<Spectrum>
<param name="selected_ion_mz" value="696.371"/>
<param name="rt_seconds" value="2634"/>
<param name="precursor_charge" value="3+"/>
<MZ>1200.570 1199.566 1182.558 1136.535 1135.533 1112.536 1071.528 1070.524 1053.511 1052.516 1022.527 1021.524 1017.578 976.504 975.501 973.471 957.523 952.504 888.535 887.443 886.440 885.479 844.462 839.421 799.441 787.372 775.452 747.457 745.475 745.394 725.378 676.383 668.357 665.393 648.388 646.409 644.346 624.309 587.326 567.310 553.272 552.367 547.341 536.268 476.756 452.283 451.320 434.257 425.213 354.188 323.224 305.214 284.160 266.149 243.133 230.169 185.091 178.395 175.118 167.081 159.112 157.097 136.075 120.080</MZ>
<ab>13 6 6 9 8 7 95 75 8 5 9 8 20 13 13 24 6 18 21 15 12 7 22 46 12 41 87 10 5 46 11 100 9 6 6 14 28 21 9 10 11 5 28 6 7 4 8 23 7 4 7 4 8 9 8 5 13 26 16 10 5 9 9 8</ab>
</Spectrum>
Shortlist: {"[TMTpro]-EIEVLEPSVYAQSYR": "confident"}
Modifications: a TMTpro tag on the N-terminus
Elemental formula: C88[13C]7H148N20[15N]2O30
Calculated mass: 2086.0907 Da
Matched intensity: 61%
Bonds covered: 13 of 14
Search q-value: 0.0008
Organism: Saccharomyces cerevisiae
Neutral mass: 2086.091 Da
Order not fixed by the main ion series: S13-Y14
Peaks accounted for:
m/z 175.118: y1
m/z 425.213: y3
m/z 553.272: y4
m/z 624.309: y5
m/z 787.372: y6
m/z 886.440: y7
m/z 973.471: y8
m/z 1070.524: y9
m/z 1199.566: y10
m/z 434.257: b1
m/z 547.341: b2
m/z 676.383: b3
m/z 775.452: b4
m/z 888.535: b5
m/z 1017.578: b6
m/z 1052.516: y9-18
m/z 648.388: a3
m/z 747.457: a4
m/z 157.097: internal PS-28
m/z 167.081: internal PS-18
m/z 185.091: internal PS
m/z 243.133: internal IE
m/z 266.149: internal PSV-18
m/z 284.160: internal PSV
m/z 136.075: imm. Y
m/z 305.214: cleaved tag
m/z 1071.528: y9+i

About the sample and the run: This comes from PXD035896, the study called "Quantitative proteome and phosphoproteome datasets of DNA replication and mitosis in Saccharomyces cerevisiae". The sample is from Saccharomyces cerevisiae. Experimental condition: strain: W303; material: cells; genotype: wild type; medium: YEPD (yeast extract, peptone, glucose); method: TMT isobaric labelling. The protease here was trypsin. Fragmentation: HCD.